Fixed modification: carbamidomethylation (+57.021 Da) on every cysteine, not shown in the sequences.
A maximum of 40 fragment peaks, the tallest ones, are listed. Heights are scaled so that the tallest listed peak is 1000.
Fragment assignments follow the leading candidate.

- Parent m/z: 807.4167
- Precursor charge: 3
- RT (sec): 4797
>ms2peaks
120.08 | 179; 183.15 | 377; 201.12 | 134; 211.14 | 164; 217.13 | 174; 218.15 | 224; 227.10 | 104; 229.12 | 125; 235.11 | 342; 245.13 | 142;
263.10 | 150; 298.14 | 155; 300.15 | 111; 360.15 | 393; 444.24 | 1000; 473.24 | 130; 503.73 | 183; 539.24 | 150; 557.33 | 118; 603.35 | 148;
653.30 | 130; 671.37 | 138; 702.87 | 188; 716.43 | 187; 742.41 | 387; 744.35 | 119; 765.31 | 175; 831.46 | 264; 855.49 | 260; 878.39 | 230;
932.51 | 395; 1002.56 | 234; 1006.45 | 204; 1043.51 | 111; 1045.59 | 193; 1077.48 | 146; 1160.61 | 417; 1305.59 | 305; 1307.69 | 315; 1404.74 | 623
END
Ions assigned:
y2: 218.15
y4: 444.24
y5: 557.33
y6: 671.37
y7: 742.41
y8: 855.49
y9: 1002.56
b2: 263.10
b7: 765.31
b8: 878.39
b9: 1006.45
b9²⁺: 503.73
b10: 1077.48
b10²⁺: 539.24
b12: 1305.59
b12²⁺: 653.30
y2-NH3: 201.12
a2: 235.11
LP-CO internal: 183.15
LP internal: 211.14
PE internal: 227.10
DI internal: 229.12
PEA internal: 298.14
ALD internal: 300.15
imm F: 120.08
Call: N(+0.98)FSGKDDIQALDIFLANLPEAK (secure)
PTMs: deamidation on N1; Molecular formula: C109H170N26O36; Share of listed intensity explained: 60%; Measured neutral mass: 2419.228 Da

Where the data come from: Sample from Homo sapiens. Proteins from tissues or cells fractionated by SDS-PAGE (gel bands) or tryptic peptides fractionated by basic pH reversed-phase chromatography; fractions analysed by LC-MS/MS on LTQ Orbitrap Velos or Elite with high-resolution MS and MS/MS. Sample conditions: clinical group: histologically normal; time: adult; material: CD4+ T cells; extract: basic reversed-phase peptide fractionation; method: basic reversed-phase fractionation, LTQ Orbitrap Elite; fraction: 15. The digesting enzyme was trypsin. Acquired with HCD fragmentation.